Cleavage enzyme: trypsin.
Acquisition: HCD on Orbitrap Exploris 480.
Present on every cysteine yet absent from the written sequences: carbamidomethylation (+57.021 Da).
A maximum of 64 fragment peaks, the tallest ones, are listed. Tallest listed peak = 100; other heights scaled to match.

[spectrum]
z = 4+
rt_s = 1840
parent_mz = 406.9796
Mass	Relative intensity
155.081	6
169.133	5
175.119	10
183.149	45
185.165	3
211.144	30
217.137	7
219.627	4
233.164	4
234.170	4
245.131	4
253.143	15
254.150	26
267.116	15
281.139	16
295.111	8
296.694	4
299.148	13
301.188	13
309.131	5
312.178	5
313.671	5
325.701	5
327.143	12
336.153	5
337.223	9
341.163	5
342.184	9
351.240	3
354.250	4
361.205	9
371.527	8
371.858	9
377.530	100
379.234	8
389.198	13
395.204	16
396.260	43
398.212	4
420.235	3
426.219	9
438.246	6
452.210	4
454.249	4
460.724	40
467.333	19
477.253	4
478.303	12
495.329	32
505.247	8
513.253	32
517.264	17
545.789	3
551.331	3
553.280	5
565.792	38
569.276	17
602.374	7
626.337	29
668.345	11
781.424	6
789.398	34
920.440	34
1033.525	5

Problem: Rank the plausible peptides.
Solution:
- KIPGVPIMYLSNHR (prob. 0.99)

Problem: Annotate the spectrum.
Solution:
- 175.119: y1
- 312.178: y2
- 426.219: y3
- 513.253: y4
- 626.337: y5
- 313.671: y5(2+)
- 789.398: y6
- 395.204: y6(2+)
- 920.440: y7
- 460.724: y7(2+)
- 1033.525: y8
- 517.264: y8(2+)
- 565.792: y9(2+)
- 377.530: y9(3+)
- 396.260: b4
- 495.329: b5
- 296.694: b6(2+)
- 452.210: y7-NH3(2+)
- 379.234: b4-NH3
- 478.303: b5-NH3
- 467.333: a5
- 155.081: int(PG)
- 183.149: int(IP-CO)
- 211.144: int(IP)
- 217.137: int(IM-CO)
- 245.131: int(IM)
- 254.150: int(PGV)
- 267.116: int(MY-CO)
- 295.111: int(MY)
- 342.184: int(PIM)
- 505.247: int(PIMY)